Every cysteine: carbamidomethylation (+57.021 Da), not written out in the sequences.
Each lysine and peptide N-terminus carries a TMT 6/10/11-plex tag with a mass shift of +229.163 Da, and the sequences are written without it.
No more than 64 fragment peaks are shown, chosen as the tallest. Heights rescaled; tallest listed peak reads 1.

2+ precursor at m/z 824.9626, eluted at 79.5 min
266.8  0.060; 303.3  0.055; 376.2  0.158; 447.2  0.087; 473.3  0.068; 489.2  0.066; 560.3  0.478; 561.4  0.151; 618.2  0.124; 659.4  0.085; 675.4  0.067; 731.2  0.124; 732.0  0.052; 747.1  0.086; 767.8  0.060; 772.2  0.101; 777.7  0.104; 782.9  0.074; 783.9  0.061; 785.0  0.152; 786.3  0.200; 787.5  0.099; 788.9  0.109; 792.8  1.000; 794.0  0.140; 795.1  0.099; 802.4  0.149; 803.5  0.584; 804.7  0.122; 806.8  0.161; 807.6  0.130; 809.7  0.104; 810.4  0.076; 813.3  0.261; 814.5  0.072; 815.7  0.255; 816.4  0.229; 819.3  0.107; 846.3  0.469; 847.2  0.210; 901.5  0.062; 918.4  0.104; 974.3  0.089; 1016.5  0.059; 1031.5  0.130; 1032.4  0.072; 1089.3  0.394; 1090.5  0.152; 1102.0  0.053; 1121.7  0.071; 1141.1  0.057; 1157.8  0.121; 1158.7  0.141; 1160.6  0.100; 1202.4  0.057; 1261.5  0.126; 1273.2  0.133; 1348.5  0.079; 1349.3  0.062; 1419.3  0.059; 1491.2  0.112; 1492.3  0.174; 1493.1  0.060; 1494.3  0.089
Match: ASTELDQDLAK - 0.99
Modifications: only the fixed ones
Calculated monoisotopic mass: 1647.9085 Da
Precursor mass error: +1.3 ppm
Matched intensity: 47%
Cleavages seen: 10 of 10
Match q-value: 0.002
Fragment annotation: [(803.5, "y5"), (560.3, "y3"), (846.3, "b6"), (1089.3, "b8"), (815.7, "precursor-18^2"), (847.2, "b6 isotope"), (786.3, "y5-17"), (376.2, "y1"), (1090.5, "b8 isotope"), (561.4, "y3 isotope"), (1031.5, "y7"), (1261.5, "y9"), (731.2, "b5"), (618.2, "b4"), (918.4, "y6"), (1160.6, "y8"), (974.3, "b7"), (447.2, "y2"), (1348.5, "y10"), (1032.4, "y7 isotope"), (675.4, "y4"), (489.2, "b3"), (1349.3, "y10 isotope"), (1202.4, "b9"), (732.0, "b5 isotope")]

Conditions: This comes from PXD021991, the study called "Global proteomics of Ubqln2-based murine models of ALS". The study's record names Homo sapiens and Mus musculus. The enzyme used for digestion was trypsin. Acquired with CID fragmentation. Fragment tolerance: 0.5 m/z.